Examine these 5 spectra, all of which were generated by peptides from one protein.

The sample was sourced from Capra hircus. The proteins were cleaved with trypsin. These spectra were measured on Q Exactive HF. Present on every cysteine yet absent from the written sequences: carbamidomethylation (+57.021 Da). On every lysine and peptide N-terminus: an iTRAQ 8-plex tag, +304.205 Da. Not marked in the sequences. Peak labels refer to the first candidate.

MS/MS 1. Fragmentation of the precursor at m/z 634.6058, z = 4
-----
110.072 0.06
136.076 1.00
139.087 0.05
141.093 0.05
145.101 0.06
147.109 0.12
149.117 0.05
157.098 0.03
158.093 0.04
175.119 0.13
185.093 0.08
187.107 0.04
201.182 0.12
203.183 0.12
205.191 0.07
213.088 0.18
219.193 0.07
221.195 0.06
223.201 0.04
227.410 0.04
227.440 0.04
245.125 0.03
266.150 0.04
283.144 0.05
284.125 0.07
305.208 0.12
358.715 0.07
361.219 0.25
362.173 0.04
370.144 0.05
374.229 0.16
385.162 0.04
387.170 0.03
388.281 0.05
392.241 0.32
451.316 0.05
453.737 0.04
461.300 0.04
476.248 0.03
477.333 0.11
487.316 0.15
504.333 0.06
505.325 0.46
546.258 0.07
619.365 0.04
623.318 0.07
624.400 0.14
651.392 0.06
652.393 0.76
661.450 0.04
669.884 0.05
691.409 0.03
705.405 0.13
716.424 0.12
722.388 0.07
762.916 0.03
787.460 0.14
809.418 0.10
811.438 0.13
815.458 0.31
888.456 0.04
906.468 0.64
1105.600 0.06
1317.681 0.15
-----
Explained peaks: 175.119 [y(1) +R], 361.219 [y(3) +VS], 476.248 [y(4) +D], 623.318 [y(5) +F], 722.388 [y(6) +V], 809.418 [y(7) +S], 906.468 [y(8) +P], 453.737 [y(8)++], 669.884 [y(9)++ +K], 705.405 [y(10)++ +A], 762.916 [y(11)++ +D], 811.438 [y(12)++ +P], 392.241 [b(1) +S], 505.325 [b(2) +I], 652.393 [b(3) +F], 815.458 [b(4) +Y], 158.093 [y(1)-NH3], 245.125 [y(2)-NH3], 888.456 [y(8)-H2O], 487.316 [b(2)-H2O], 477.333 [a(2)], 624.400 [a(3)], 787.460 [a(4)], 157.098 [PS-CO internal], 185.093 [PS internal], 187.107 [SV internal], 213.088 [PD internal], 284.125 [PDA internal], 362.173 [VFD internal], 546.258 [PSVFD internal], 716.424 [PDAK internal], 136.076 [immonium Y]
Likeliest peptide: SIFYVPDAKPSVFDVSR
Confidence: 99%

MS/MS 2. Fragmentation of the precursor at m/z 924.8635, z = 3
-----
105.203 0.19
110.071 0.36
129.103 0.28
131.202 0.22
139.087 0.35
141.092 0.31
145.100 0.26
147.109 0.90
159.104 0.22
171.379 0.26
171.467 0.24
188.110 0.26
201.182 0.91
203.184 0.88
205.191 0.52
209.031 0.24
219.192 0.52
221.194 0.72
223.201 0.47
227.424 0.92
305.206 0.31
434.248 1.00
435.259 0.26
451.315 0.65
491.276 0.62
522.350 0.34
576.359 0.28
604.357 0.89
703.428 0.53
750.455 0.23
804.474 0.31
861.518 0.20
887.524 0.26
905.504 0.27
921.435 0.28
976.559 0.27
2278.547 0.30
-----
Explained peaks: 451.315 [y(1) +K], 522.350 [y(2) +A], 750.455 [y(4) +DI], 434.248 [b(1) +E], 491.276 [b(2) +G], 604.357 [b(3) +I], 703.428 [b(4) +V], 804.474 [b(5) +T], 905.504 [b(6) +T], 976.559 [b(7) +A], 887.524 [b(6)-H2O], 576.359 [a(3)]
Likeliest peptide: EGIVTTAEQEVKEDIAK
Confidence: 99%

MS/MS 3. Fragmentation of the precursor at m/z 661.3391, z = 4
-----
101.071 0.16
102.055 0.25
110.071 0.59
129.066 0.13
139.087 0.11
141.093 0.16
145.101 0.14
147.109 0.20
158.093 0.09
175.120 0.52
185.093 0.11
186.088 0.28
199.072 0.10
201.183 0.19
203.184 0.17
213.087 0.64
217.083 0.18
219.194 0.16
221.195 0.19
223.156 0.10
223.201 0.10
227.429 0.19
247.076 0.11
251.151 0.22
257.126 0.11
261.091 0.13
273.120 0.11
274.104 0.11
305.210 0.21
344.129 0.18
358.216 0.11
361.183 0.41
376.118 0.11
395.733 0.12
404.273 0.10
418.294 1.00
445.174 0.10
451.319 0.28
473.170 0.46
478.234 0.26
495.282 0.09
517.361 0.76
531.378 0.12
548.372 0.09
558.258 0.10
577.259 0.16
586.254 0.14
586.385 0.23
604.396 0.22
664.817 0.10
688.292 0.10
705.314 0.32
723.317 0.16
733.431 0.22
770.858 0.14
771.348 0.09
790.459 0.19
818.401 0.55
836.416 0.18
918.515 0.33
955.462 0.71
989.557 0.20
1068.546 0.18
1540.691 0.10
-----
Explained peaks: 175.120 [y(1) +R], 361.183 [y(3) +AD], 577.259 [y(5) +TD], 705.314 [y(6) +Q], 818.401 [y(7) +L], 955.462 [y(8) +H], 478.234 [y(8)++], 1068.546 [y(9) +I], 664.817 [y(11)++ +ME], 1540.691 [y(13) +PD], 770.858 [y(13)++], 418.294 [b(1) +L], 517.361 [b(2) +V], 604.396 [b(3) +S], 733.431 [b(4) +E], 790.459 [b(5) +G], 918.515 [b(6) +Q], 989.557 [b(7) +A], 158.093 [y(1)-NH3], 273.120 [y(2)-NH3], 688.292 [y(6)-NH3], 586.385 [b(3)-H2O], 185.093 [PD-CO internal], 186.088 [GQ internal], 199.072 [SE-H2O internal], 213.087 [PD internal], 217.083 [SE internal], 223.156 [IH-CO internal], 247.076 [DM internal], 251.151 [IH internal], 257.126 [GQA internal], 261.091 [ME internal], 274.104 [SEG internal], 344.129 [PDM internal], 376.118 [DME internal], 473.170 [PDME internal], 586.254 [PDMEI internal], 723.317 [PDMEIH internal], 101.071 [immonium Q], 102.055 [immonium E], 110.071 [immonium H]
Likeliest peptide: LVSEGQALPDMEIHLQTDADR
Confidence: 99%

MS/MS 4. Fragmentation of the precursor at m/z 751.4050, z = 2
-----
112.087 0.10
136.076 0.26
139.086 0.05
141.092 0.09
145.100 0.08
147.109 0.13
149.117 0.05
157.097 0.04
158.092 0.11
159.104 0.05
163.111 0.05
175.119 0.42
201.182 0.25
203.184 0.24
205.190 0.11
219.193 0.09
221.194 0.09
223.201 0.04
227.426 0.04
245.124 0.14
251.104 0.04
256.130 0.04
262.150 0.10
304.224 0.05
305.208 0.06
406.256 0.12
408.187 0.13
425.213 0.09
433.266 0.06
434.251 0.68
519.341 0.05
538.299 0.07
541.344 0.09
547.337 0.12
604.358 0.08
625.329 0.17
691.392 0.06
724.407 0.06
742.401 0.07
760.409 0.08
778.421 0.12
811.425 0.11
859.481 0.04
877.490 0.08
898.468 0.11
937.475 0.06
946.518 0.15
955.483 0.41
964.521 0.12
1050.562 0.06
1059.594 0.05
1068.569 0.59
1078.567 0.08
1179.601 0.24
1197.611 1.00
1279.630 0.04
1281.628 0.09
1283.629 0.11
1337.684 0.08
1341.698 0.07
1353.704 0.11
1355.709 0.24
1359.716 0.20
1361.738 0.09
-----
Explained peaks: 175.119 [y(1) +R], 262.150 [y(2) +S], 425.213 [y(3) +Y], 538.299 [y(4) +L], 625.329 [y(5) +S], 724.407 [y(6) +V], 811.425 [y(7) +S], 898.468 [y(8) +S], 955.483 [y(9) +G], 1068.569 [y(10) +L], 434.251 [b(1) +E], 547.337 [b(2) +L], 604.358 [b(3) +G], 691.392 [b(4) +S], 778.421 [b(5) +S], 877.490 [b(6) +V], 964.521 [b(7) +S], 158.092 [y(1)-NH3], 245.124 [y(2)-NH3], 408.187 [y(3)-NH3], 937.475 [y(9)-H2O], 1050.562 [y(10)-H2O], 760.409 [b(5)-H2O], 859.481 [b(6)-H2O], 946.518 [b(7)-H2O], 1059.594 [b(8)-H2O], 406.256 [a(1)], 519.341 [a(2)], 742.401 [parent-H2O++], 251.104 [YS internal], 112.087 [immonium R-NH3], 136.076 [immonium Y]
Likeliest peptide: ELGSSVSLYSR
Confidence: 99%

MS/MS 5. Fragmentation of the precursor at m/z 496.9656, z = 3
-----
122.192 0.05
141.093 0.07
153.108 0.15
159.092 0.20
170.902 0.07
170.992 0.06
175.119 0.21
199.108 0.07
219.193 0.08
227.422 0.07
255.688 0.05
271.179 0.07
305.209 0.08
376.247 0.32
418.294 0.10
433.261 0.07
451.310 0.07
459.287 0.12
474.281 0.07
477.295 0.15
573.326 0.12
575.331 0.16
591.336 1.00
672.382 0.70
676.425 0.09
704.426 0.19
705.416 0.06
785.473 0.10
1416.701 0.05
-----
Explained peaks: 175.119 [y(1) +R], 474.281 [y(3) +WL], 575.331 [y(4) +T], 672.382 [y(5) +P], 785.473 [y(6) +L], 376.247 [b(1) +A], 477.295 [b(2) +T], 591.336 [b(3) +N], 704.426 [b(4) +I], 271.179 [y(2)-NH3], 459.287 [b(2)-H2O], 573.326 [b(3)-H2O], 676.425 [a(4)], 199.108 [PT internal], 159.092 [immonium W]
Likeliest peptide: ATNILPTWLR
Confidence: 99%

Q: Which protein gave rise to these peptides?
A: Heat shock protein 75 kDa, mitochondrial (TRAP1, A0A452FD38).

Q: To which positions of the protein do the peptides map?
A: LVSEGQALPDMEIHLQTDADR (130-150), SIFYVPDAKPSVFDVSR (340-356), ELGSSVSLYSR (357-367), ATNILPTWLR (375-384), EGIVTTAEQEVKEDIAK (449-465).

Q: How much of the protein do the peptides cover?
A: Sequence coverage: 76/703 residues, 11%.